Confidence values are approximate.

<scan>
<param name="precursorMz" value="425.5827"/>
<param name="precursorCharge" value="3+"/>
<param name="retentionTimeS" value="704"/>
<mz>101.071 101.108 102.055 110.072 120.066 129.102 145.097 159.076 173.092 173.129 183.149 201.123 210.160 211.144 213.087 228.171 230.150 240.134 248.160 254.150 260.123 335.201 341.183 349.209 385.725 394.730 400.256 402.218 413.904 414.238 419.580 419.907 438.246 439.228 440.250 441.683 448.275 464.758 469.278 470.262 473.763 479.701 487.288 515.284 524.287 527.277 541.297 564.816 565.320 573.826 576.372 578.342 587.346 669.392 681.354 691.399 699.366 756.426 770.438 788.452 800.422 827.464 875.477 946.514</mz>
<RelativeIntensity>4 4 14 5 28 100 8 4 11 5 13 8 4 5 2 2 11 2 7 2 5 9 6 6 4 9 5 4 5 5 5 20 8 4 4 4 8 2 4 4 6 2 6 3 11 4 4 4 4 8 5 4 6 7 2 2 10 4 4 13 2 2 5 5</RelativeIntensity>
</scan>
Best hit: KVTASPDKVTKT (prob. 0.99)
Mods: none | Molecular formula: C55H99N15O19 | Monoisotopic mass: 1273.7242 Da | Mass error: +1.6 ppm | Explained intensity: 65% | Bond coverage: 11 of 11 | Protein match: Chordin-like protein 2 (CHRDL2, Q6WN34) | Protein positions: 418-429 | Organism: Homo sapiens
Peak assignments: a1 = 101.11, y1-H2O = 102.06, y1 = 120.07, int. TA-CO = 145.10, int. AS = 159.08, int. TA = 173.09, int. VT-CO = 173.13, int. VT = 201.12, b2-H2O = 210.16, b2-NH3 = 211.14, int. PD = 213.09, b2 = 228.17, y2-H2O = 230.15, y2 = 248.16, int. TAS = 260.12, b7-H2O(2+) = 341.18, y3 = 349.21, y7-H2O(2+) = 385.73, y7(2+) = 394.73, b4 = 400.26, b8(2+) = 414.24, parent-H2O(3+) = 419.58, parent-NH3(3+) = 419.91, y8(2+) = 438.25, int. PDKV = 440.25, y4 = 448.28, y9-H2O(2+) = 464.76, b5-H2O = 469.28, b5-NH3 = 470.26, y9(2+) = 473.76, b5 = 487.29, y10-H2O(2+) = 515.28, y10(2+) = 524.29, int. PDKVT = 541.30, y11-H2O(2+) = 564.82, y11-H2O(2+) M+1 = 565.32, y11(2+) = 573.83, y5 = 576.37, b11(2+) = 578.34, int. PDKVTK = 669.39, b7-H2O = 681.35, y6 = 691.40, b7 = 699.37, y7-H2O = 770.44, y7 = 788.45, b8 = 827.46, y8 = 875.48, y9 = 946.51

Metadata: Species sampled: Homo sapiens. Recorded for this sample: material: breast milk. The experiment used HCD for fragmentation.